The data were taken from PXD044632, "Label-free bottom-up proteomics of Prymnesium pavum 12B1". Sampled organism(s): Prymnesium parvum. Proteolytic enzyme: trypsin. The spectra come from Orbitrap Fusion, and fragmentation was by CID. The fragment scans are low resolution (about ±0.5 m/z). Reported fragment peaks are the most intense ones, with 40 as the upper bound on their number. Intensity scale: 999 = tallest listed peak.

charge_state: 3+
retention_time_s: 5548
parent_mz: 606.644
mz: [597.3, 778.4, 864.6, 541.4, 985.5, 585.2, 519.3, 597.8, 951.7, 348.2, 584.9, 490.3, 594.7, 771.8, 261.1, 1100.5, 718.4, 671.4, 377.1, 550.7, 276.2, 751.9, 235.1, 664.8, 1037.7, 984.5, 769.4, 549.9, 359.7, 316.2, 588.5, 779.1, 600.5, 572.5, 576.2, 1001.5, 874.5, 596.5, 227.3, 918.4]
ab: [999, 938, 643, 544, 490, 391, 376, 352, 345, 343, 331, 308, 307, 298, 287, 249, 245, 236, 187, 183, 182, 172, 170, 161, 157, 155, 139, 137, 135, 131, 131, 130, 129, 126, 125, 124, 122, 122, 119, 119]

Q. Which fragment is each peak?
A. {"y2 +TR": 276.2, "y3 +T": 377.1, "y4 +I": 490.3, "y6 +ID": 718.4, "y6++": 359.7, "y8 +GV": 874.5, "y14++": 751.9, "b3 +SVE": 316.2, "b5 +PY": 576.2, "b10": 1001.5, "b11 +V": 1100.5, "b11++": 550.7, "b13++ +ID": 664.8, "b15++ +IT": 771.8}

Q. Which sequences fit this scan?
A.
  SVEPYGPDVGVIDITTR (very high)

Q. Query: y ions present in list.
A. y2, y3, y4, y6, y8 and y14.

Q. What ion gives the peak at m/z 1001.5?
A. The ion b10 gives the peak at m/z 1001.5; it corresponds to the first 10 residues (SVEPYGPDVG), charge 1+.

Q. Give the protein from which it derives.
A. Ferredoxin--nitrite reductase, chloroplastic (AB1Y20_004709, A0AB34IXA9), residues 162 to 178.

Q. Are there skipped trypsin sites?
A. No.